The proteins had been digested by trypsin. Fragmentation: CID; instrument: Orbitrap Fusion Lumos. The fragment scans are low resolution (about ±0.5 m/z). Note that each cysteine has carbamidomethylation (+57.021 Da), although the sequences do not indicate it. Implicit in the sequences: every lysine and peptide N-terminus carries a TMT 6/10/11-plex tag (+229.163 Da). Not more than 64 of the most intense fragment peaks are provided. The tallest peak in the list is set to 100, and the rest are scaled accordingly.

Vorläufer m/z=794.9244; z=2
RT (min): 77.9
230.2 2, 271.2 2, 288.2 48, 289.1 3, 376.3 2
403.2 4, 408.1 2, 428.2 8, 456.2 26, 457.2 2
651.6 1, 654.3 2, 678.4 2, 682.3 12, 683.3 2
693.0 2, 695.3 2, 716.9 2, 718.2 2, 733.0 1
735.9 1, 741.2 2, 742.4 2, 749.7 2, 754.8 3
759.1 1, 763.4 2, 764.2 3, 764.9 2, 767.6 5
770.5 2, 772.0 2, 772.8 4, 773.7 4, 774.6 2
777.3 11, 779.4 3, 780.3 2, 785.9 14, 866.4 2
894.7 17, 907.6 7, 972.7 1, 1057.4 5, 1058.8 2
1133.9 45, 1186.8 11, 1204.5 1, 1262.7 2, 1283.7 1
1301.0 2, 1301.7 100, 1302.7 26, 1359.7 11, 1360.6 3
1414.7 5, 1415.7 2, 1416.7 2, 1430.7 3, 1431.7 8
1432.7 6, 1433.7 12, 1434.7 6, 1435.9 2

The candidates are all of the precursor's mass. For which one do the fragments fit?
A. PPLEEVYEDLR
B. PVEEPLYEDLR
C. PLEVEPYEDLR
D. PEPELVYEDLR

Choice D (PEPELVYEDLR).

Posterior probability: 0.99
Fragment assignments: 271.2 is y2-NH3, 288.2 is y2, 403.2 is y3, 428.2 is a2, 456.2 is b2, 457.2 is b2 isotope, 678.4 is y5-NH3, 682.3 is b4, 683.3 is b4 isotope, 695.3 is y5, 767.6 is a5, 777.3 is b5-H2O or y6-NH3, 785.9 is p-H2O²⁺, 894.7 is b6, 907.6 is y7, 1057.4 is b7, 1133.9 is y9, 1186.8 is b8, 1301.7 is b9, 1302.7 is b9 isotope, 1414.7 is b10, 1415.7 is b10 isotope